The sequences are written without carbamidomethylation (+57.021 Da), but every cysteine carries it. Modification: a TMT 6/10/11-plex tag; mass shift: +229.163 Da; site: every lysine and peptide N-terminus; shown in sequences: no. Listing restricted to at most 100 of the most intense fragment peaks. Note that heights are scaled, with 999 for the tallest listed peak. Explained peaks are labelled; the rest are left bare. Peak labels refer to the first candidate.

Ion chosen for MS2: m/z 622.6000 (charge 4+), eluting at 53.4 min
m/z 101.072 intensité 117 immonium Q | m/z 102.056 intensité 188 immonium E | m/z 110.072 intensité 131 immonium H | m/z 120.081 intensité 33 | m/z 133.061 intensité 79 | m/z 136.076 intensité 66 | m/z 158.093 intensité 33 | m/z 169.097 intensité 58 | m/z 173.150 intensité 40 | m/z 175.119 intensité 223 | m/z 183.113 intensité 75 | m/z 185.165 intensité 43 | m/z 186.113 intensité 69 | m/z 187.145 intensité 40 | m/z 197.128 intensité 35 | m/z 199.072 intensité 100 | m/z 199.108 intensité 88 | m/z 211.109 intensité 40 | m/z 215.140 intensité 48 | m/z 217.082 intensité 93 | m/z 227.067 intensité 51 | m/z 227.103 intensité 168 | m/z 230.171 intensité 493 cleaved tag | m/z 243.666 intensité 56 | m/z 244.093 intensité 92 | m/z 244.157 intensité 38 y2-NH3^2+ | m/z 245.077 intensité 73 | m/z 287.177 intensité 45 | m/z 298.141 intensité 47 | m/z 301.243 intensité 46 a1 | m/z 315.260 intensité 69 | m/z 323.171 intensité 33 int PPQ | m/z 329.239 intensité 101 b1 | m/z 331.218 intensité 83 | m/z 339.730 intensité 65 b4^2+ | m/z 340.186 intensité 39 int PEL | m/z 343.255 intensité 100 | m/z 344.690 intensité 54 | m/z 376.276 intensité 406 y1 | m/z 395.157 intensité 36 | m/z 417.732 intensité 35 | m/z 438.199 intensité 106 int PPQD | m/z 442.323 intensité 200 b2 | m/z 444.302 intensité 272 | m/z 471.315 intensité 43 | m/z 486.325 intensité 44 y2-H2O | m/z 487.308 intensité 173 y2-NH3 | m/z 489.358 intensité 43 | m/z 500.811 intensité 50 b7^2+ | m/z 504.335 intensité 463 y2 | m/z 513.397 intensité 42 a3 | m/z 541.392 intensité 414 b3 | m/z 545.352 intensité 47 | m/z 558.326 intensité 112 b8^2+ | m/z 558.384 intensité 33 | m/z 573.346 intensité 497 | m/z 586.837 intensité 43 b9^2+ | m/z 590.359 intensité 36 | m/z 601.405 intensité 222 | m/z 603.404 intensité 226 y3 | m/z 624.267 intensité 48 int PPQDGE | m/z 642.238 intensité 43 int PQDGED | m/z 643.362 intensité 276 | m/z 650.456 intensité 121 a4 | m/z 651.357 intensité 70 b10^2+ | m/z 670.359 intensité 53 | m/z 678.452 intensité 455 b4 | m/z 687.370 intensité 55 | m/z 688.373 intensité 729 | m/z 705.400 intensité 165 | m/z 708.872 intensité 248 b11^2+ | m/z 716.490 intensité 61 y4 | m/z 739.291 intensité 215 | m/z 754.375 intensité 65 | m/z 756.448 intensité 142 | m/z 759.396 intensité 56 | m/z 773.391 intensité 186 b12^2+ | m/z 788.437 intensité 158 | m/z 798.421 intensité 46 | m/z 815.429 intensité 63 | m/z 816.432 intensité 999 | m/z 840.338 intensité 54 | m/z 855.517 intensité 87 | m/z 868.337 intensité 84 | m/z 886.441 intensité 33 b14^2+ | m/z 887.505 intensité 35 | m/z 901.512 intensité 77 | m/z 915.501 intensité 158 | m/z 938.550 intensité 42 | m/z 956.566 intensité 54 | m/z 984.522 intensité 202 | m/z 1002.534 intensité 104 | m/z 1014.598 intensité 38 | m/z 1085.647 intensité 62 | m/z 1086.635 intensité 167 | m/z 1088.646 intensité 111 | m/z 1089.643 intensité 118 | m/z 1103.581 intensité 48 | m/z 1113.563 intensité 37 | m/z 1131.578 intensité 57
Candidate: VLVHPPQDGEDEPELVQK [high]
Modified residues: only the fixed ones
Calculated mass: 2486.3422 Da
Intensity explained: 38%
Bond coverage: 14 of 17
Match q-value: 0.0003
Organism: Mus musculus
Observed mass: 2486.371 Da
Likely interfering peptide: LQGDLVTIR (2+, m/z 622.38): 175.12 is y1; 471.32 is b2; 601.41 is y5; 643.36 is b4; 756.45 is b5; 855.52 is b6; 901.51 is y8; 956.57 is b7

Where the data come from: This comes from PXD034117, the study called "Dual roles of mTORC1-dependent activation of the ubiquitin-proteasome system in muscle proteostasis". Species: Mus musculus. Sample conditions: material: skeletal muscle. Digestion protease: trypsin. Mass spectrometer: Q Exactive HF.